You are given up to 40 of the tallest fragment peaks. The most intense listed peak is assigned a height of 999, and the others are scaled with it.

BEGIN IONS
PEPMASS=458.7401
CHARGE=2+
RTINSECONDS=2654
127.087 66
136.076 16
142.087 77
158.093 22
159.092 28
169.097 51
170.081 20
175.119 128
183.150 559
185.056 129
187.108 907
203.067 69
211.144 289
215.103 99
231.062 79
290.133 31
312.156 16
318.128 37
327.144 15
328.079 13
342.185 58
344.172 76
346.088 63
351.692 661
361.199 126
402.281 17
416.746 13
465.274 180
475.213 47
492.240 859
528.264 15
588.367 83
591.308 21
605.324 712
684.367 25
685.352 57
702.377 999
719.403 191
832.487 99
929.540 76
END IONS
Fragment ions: 158.093 -> y1-NH3 | 159.092 -> Imm-W | 175.119 -> y1 | 183.150 -> internal PL-CO | 187.108 -> a2 | 211.144 -> internal PL | 215.103 -> b2 | 290.133 -> internal MW-CO | 312.156 -> b3 | 318.128 -> internal MW | 342.185 -> internal PLM | 344.172 -> y2-NH3 | 351.692 -> y5(2+) | 361.199 -> y2 | 475.213 -> y3-NH3 | 492.240 -> y3 | 528.264 -> internal PLMW | 605.324 -> y4 | 685.352 -> y5-NH3 | 702.377 -> y5
Ranking:
1. DVPLMWR (0.99)
Modifications: none; Elemental formula: C42H65N11O10S; Monoisotopic mass: 915.4637 Da; Precursor mass error: +2.2 ppm; Intensity explained: 81%; Backbone bonds with an ion: 5 of 6; From protein: Bifunctional 3'-phosphoadenosine 5'-phosphosulfate synthase 1 (PAPSS1, O43252); Location: 462-468; Observed mass: 915.466 Da; Order not fixed by the main ion series: D1-V2

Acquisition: The sample under study is from Homo sapiens. Ions fragmented via HCD.